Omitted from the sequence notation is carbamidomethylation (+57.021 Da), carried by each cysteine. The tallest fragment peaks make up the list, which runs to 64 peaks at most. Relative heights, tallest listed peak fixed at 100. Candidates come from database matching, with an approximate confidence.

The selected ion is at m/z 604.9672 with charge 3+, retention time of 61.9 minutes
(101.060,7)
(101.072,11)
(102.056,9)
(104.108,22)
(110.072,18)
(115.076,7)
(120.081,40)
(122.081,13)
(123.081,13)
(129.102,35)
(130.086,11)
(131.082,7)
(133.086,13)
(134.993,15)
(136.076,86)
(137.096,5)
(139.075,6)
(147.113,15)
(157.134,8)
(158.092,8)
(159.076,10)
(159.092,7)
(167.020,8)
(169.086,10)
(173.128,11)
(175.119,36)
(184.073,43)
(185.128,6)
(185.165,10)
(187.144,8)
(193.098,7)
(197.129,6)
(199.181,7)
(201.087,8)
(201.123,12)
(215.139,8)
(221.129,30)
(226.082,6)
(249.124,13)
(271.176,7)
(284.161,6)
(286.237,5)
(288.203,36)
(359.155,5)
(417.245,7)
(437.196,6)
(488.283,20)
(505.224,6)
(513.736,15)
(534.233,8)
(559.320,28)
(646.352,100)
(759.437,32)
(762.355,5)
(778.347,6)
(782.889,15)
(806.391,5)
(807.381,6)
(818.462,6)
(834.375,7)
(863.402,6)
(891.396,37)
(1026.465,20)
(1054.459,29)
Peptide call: TFDREGQGYISAAELR
Chance of being right: 99%
Chemical formula: C78H121N23O27
Calculated monoisotopic mass: 1811.8802 Da
Mass error: -0.3 ppm
Cleavages seen: 10 of 15
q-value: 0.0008
Measured neutral mass: 1811.880 Da
Order not shown by the fragments: T1-F2, D3-Q7
Assigned peaks:
m/z 175.119: y1
m/z 288.203: y2
m/z 417.245: y3
m/z 488.283: y4
m/z 559.320: y5
m/z 646.352: y6
m/z 759.437: y7
m/z 782.889: y14^2
m/z 249.124: b2
m/z 834.375: b7
m/z 891.396: b8
m/z 1054.459: b9
m/z 158.092: y1-NH3
m/z 271.176: y2-NH3
m/z 437.196: b8-H2O^2
m/z 221.129: a2
m/z 863.402: a8
m/z 1026.465: a9
m/z 131.082: SA-CO internal
m/z 159.076: SA internal
m/z 173.128: IS-CO internal
m/z 201.087: AE internal
m/z 201.123: IS internal
m/z 359.155: SAAE internal
m/z 101.072: immonium Q
m/z 102.056: immonium E
m/z 120.081: immonium F
m/z 136.076: immonium Y

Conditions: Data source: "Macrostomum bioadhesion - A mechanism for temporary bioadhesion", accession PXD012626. Organism of origin: Macrostomum lignano. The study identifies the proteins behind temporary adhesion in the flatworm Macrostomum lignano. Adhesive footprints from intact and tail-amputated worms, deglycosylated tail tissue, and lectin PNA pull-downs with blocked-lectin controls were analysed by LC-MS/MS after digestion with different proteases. Sample details: strain: DV1. Digested with trypsin. How were the spectra acquired? On Q Exactive, using HCD.